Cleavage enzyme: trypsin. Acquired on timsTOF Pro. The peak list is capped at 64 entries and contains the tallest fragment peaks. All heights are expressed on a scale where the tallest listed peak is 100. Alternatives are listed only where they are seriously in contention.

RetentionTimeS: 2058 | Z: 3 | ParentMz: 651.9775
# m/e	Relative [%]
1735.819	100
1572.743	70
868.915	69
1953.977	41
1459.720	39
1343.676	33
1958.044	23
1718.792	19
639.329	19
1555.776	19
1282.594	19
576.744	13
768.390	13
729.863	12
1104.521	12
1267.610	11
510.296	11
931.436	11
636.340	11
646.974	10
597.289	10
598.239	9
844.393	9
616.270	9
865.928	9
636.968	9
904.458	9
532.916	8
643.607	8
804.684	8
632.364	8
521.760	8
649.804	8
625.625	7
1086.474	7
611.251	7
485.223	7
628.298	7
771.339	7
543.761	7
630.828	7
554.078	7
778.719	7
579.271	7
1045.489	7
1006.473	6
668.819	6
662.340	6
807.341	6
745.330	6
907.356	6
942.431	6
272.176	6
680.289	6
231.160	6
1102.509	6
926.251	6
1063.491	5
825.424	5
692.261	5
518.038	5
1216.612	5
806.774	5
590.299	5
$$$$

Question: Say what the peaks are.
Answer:
510.30: y4
639.33: y5 +E
768.39: y6 +E
931.44: y7 +Y
1045.49: y8 +N
1102.51: y9 +G
1343.68: y11 +KL
729.86: y12++ +D
1572.74: y13 +N
1735.82: y14 +Y
628.30: y15+++ +F
611.25: b5
1718.79: y14-NH3
1006.47: b9-NH3

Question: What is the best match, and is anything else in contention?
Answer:
* AFYNDKLGNYEEYVTK: 0.99